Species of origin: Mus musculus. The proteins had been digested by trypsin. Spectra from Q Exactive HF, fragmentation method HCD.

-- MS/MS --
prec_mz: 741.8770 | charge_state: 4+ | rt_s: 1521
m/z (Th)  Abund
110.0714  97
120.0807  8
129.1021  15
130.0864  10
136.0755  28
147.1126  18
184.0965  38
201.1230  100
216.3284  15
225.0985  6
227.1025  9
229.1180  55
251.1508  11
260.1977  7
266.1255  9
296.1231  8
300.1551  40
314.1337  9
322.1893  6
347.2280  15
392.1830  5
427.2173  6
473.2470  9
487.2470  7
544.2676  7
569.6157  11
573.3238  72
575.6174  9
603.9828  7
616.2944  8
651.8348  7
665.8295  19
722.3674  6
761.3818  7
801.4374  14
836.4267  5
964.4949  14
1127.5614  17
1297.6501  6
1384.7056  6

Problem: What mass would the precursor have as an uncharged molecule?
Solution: Applying (m/z − 1.00728) × 4 yields 2963.479 Da.

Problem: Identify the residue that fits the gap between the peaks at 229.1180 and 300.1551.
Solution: A difference of 71.0371 is observed; it matches alanine (A), residue mass 71.0371.

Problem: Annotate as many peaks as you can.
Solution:
m/z 147.1126: y1
m/z 260.1977: y2
m/z 347.2280: y3
m/z 573.3238: y5
m/z 801.4374: y6
m/z 964.4949: y7
m/z 1127.5614: y8
m/z 1384.7056: y11
m/z 761.3818: y12 2+
m/z 229.1180: b2
m/z 300.1551: b3
m/z 836.4267: b8
m/z 487.2470: b9 2+
m/z 544.2676: b10 2+
m/z 616.2944: b12 2+
m/z 665.8295: b13 2+
m/z 722.3674: b14 2+
m/z 575.6174: b17 3+
m/z 129.1021: y1-H2O
m/z 130.0864: y1-NH3
m/z 201.1230: a2
m/z 225.0985: internal HS
m/z 227.1025: internal PE
m/z 251.1508: internal LH
m/z 266.1255: internal HQ
m/z 296.1231: internal PES-H2O
m/z 314.1337: internal PES
m/z 322.1893: internal ALH
m/z 392.1830: internal YK(succ)
m/z 427.2173: internal PESL
m/z 110.0714: immonium H
m/z 136.0755: immonium Y

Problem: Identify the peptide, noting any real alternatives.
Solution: DLALHQTGHNSGVIHSGIYYK(succ)PESLK
Certainty: confident, 99%
Competing matches: none

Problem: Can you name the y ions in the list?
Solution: y1, y2, y3, y5, y6, y7, y8, y11 and y12.

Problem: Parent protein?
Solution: L-2-hydroxyglutarate dehydrogenase, mitochondrial (L2hgdh, Q91YP0), residues 85 to 110.

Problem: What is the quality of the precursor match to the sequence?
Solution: The mass error is +0.4 ppm, as the calculated m/z is 741.8767.

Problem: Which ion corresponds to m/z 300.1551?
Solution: The ion at m/z 300.1551 is b3, corresponding to the first 3 residues (DLA), charge 1+.